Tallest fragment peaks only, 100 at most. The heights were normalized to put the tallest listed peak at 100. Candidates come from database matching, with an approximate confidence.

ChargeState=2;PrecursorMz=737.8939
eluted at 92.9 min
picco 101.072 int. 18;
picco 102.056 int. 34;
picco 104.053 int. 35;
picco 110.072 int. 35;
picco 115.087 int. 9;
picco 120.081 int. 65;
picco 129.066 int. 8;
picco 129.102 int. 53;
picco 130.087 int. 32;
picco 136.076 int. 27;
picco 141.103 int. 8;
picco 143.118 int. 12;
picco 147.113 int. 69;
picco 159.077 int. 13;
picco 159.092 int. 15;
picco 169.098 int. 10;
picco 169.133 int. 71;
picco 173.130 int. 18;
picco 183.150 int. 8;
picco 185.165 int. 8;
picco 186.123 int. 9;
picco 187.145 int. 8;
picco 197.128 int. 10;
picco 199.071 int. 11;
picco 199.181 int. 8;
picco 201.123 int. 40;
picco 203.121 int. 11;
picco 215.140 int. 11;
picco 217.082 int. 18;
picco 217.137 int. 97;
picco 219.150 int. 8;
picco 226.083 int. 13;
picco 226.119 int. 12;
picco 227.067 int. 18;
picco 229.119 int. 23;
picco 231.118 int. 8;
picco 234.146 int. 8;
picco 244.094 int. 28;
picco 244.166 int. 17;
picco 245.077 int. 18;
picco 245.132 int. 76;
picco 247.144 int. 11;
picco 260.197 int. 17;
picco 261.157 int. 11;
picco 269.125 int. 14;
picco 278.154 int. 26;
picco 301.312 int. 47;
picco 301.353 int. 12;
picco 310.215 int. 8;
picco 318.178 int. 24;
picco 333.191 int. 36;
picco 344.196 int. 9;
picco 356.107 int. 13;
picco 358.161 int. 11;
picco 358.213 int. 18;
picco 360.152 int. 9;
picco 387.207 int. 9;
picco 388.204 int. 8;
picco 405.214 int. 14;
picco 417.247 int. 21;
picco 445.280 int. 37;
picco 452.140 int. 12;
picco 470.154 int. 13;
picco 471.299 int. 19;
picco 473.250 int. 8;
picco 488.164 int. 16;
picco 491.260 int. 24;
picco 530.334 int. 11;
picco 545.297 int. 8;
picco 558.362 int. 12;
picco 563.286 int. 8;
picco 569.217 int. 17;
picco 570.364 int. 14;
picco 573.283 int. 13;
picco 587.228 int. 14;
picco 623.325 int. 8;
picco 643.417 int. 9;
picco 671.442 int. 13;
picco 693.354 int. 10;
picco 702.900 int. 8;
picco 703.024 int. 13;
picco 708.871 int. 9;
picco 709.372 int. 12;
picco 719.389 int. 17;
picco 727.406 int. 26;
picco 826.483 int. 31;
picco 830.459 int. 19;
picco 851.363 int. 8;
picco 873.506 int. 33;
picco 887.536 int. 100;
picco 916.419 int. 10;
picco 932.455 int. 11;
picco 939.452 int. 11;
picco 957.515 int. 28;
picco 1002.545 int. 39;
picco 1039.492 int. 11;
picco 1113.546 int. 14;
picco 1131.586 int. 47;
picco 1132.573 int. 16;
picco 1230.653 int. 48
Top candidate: LMVEESDLLGQLK
How sure: secure, 99%
Competing matches: n/a
Modified residues: none
Monoisotopic mass: 1473.7749 Da
Precursor mass error: -1.1 ppm
Matched intensity: 33%
Bond coverage: 9 of 12
Source protein: Gamma-tubulin complex component 4 (Tubgcp4, Q9D4F8)
Position in protein: 343-355
Species: Mus musculus
Neutral mass: 1473.773 Da
Peak assignments: 147.113 -> y1; 260.197 -> y2; 445.280 -> y4; 558.362 -> y5; 671.442 -> y6; 873.506 -> y8; 1002.545 -> y9; 1131.586 -> y10; 1230.653 -> y11; 245.132 -> b2; 344.196 -> b3; 473.250 -> b4; 129.102 -> y1-H2O; 130.087 -> y1-NH3; 217.137 -> a2; 358.161 -> int. VEE; 101.072 -> imm Q; 102.056 -> imm E; 104.053 -> imm M
Apparently also in the isolation window: EDENVPFLLVGNK (2+), giving 245.077 -> b2; 261.157 -> y2; 318.178 -> y3; 417.247 -> y4; 488.164 -> b4; 587.228 -> b5; 643.417 -> y6; 887.536 -> y8

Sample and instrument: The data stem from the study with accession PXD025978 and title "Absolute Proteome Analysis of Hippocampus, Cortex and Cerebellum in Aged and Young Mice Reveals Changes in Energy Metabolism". Taxon: Mus musculus. The sample: strain: C57BL/10J; extract: SDS lysate, MED FASP LysC and trypsin digest. The proteins were cleaved with trypsin. Instrument: Q Exactive HF; fragmentation: HCD.